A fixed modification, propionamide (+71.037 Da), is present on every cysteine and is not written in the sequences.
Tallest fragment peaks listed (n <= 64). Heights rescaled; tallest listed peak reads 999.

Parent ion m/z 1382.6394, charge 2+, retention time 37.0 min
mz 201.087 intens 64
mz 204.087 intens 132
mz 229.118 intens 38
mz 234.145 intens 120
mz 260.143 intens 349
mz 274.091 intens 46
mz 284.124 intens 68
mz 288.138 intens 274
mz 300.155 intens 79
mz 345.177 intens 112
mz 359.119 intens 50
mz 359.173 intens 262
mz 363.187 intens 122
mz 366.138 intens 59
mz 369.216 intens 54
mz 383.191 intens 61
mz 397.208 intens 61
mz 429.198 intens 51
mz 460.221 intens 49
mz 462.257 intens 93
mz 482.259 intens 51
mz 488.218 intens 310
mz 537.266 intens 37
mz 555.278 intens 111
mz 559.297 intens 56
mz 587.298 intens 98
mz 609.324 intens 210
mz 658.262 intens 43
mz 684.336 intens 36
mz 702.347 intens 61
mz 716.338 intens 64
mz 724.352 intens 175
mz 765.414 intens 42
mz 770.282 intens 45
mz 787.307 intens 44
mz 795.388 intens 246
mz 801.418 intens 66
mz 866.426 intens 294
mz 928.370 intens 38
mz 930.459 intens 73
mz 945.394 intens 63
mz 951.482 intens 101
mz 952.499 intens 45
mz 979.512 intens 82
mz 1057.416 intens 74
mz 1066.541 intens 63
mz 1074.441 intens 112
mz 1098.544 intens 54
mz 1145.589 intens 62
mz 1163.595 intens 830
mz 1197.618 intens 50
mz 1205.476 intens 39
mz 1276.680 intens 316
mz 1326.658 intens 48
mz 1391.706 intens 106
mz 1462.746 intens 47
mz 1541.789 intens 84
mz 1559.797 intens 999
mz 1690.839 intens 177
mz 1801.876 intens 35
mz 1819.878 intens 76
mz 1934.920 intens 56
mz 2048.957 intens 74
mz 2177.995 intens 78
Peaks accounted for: 234.15 is y2 | 363.19 is y3 | 462.26 is y4 | 609.32 is y5 | 724.35 is y6 | 795.39 is y7 | 866.43 is y8 | 979.51 is y9 | 1066.54 is y10 | 1163.60 is y11 | 1276.68 is y12 | 1391.71 is y13 | 1462.75 is y14 | 1559.80 is y15 | 1690.84 is y16 | 1819.88 is y17 | 1934.92 is y18 | 2048.96 is y19 | 2178.00 is y20 | 288.14 is b2 | 359.17 is b3 | 488.22 is b4 | 945.39 is b8 | 1074.44 is b9 | 1205.48 is b10 | 345.18 is y3-H2O | 1145.59 is y11-H2O | 1541.79 is y15-H2O | 1801.88 is y17-H2O | 928.37 is b8-NH3 | 1057.42 is b9-NH3 | 260.14 is a2 | 460.22 is a4 | 201.09 is int AE | 229.12 is int EV | 284.12 is int PAD | 300.16 is int AEV | 359.12 is int END | 369.22 is int PSLA | 397.21 is int PADL | 429.20 is int AEVE | 555.28 is int PSLAAD
Matches:
- CIAEVENDEMPADLPSLAADFVESK (99%)
PTMs: only the fixed ones | Mass error: +0.8 ppm | Intensity explained: 83% | Backbone bonds with an ion: 22 of 24 | From protein: Albumin (ALB, P02768) | Protein positions: 313-337 | Neutral mass: 2763.264 Da | Cleavage: one end was not made by the enzyme

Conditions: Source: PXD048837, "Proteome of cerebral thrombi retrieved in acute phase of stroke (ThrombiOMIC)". The sample was prepared from Homo sapiens. Proteins were proteolysed with trypsin. Which instrument and fragmentation? Q Exactive and HCD.